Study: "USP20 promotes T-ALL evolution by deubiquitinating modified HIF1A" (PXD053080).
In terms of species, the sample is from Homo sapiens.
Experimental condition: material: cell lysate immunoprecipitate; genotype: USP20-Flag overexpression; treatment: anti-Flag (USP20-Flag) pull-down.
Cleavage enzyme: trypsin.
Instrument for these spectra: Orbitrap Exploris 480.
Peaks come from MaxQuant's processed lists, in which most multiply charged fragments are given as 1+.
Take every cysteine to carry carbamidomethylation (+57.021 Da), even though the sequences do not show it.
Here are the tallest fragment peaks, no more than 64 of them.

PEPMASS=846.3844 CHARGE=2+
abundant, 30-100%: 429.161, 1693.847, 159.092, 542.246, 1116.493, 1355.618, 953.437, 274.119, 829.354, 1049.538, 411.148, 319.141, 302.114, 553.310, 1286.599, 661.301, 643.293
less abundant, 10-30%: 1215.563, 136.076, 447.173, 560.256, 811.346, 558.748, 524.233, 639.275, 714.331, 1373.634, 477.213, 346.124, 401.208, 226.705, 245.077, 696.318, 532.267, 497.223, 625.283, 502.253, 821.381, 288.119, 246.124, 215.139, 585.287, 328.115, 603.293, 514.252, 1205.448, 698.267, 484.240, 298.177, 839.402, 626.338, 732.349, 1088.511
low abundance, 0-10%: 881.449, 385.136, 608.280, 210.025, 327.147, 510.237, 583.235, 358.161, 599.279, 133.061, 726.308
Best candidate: DHSVAESLNYVASWN [very high]
Calculated monoisotopic mass: 1690.7587 Da; Mass error: -2.6 ppm; Share of listed intensity explained: 36%; Backbone bonds with an ion: 10 of 14; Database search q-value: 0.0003; Neutral mass: 1690.754 Da; Residues whose order the peaks leave open: D1-A5
Annotated peaks: {"y1": 133.061, "Y immonium": 136.076, "W immonium": 159.092, "internal AES": 288.119, "y2-NH3": 302.114, "y2": 319.141, "y4": 477.213, "b5": 510.237, "b10 2+": 558.748, "b11-H2O 2+": 599.279, "b11 2+": 608.280, "b6": 639.275, "b7": 726.308, "b8-H2O": 821.381, "b8": 839.402, "b9": 953.437, "b10": 1116.493, "b11": 1215.563, "b12": 1286.599, "b13-H2O": 1355.618, "b13": 1373.634}